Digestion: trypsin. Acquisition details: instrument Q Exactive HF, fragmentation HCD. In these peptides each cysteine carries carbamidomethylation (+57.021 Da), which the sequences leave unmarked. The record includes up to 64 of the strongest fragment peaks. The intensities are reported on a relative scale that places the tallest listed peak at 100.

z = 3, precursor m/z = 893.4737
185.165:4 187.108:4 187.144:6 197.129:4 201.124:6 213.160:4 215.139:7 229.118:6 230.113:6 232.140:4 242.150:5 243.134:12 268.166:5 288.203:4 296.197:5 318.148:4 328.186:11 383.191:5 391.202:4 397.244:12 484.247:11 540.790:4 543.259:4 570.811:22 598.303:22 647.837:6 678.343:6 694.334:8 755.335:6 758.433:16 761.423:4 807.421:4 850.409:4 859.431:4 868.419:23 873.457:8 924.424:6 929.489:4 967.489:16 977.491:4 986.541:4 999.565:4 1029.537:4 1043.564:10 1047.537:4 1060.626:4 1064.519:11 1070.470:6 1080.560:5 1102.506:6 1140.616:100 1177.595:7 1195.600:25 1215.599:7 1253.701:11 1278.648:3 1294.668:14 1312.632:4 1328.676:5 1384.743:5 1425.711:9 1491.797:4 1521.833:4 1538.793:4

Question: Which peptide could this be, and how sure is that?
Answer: EHPYDLIVLDVMLPGLDGWQVLR
Estimated confidence: firm

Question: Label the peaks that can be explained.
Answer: int. IV-CO = 185.165, int. DL-CO = 201.124, int. IV = 213.160, int. DL = 229.118, int. LPG = 268.166, y2 = 288.203, int. VLD = 328.186, int. PGLD = 383.191, b8++ = 484.247, b9++ = 540.790, y10++ = 570.811, b10++ = 598.303, b11++ = 647.837, b6 = 755.335, y6 = 758.433, b7-H2O = 850.409, b7 = 868.419, y7 = 873.457, b8 = 967.489, y8 = 986.541, y9 = 1043.564, y10 = 1140.616, b10-H2O = 1177.595, b10 = 1195.600, y11 = 1253.701, b11 = 1294.668, y12 = 1384.743, b12 = 1425.711, b13 = 1538.793

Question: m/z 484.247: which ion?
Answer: The ion at m/z 484.247 is b8++, corresponding to the first 8 residues (EHPYDLIV), charge 2+.

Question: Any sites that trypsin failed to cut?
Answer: Missed sites: 0.

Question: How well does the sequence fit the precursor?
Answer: Theoretical m/z 893.4719; mass error +2.0 ppm.

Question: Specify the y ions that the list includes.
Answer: y2, y6, y7, y8, y9, y10, y11 and y12.